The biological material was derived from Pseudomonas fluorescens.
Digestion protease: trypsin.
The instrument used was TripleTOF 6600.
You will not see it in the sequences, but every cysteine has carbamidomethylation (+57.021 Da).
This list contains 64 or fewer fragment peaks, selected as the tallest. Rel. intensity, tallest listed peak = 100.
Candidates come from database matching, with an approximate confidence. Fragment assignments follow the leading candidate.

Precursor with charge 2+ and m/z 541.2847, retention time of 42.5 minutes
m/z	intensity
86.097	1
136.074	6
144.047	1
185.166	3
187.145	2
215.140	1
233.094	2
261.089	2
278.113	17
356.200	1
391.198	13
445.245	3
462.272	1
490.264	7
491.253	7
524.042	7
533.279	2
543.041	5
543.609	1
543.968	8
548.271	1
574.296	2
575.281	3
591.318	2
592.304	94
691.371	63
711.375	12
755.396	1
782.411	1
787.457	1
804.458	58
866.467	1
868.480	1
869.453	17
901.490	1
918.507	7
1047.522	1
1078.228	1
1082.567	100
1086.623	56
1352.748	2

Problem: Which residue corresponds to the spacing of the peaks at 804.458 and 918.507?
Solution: A difference of 114.049 is observed; it matches asparagine (N), residue mass 114.043.

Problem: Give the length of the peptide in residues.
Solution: Its length is 9 residues.

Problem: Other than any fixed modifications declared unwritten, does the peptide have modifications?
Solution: Nope.

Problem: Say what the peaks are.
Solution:
mz,ion
491.253,y4
592.304,y5
691.371,y6
804.458,y7
918.507,y8
278.113,b2
391.198,b3
490.264,b4
591.318,b5
575.281,y5-NH3
261.089,b2-NH3
574.296,b5-NH3
462.272,a4
86.097,immonium L/I
136.074,immonium Y

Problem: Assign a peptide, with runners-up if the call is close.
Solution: YNLVTSQTR
Reliability: 99%

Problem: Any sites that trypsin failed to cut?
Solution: Count: 0.

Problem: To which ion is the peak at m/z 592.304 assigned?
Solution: Peak at m/z 592.304, assigned y5: the last 5 residues (TSQTR), charge 1+.